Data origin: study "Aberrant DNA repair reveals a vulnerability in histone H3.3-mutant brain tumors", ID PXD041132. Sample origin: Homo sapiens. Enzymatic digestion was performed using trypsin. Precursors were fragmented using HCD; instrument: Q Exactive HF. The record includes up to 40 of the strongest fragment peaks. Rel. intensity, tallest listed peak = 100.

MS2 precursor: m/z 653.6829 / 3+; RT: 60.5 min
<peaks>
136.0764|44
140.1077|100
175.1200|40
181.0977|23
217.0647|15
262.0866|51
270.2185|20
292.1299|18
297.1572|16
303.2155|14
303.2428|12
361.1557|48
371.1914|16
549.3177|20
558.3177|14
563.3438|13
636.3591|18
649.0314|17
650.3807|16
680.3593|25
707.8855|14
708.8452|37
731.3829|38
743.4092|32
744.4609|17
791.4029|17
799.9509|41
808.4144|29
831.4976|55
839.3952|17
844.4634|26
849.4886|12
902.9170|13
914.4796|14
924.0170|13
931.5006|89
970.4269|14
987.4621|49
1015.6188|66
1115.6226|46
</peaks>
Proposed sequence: M(+15.99)NVLADALK(+56.03)SINNAEKR, probability 0.90
Chemical formula: C82H143N25O28S
Monoisotopic mass: 1958.0255 Da
Precursor error: +0.7 ppm
Bonds covered: 11 of 16
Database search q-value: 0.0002
Taxon: Homo sapiens
Precursor neutral mass: 1958.027 Da
What each peak is: [(175.1200, "y1"), (262.0866, "b2"), (297.1572, "b3-64"), (303.2155, "y2"), (361.1557, "b3"), (371.1914, "LADA internal"), (558.3177, "y9^2"), (650.3807, "y11^2"), (707.8855, "y12^2"), (731.3829, "y6"), (743.4092, "y13^2"), (799.9509, "y14^2"), (844.4634, "y7"), (849.4886, "y15^2"), (914.4796, "y8-17"), (931.5006, "y8"), (1115.6226, "y9")]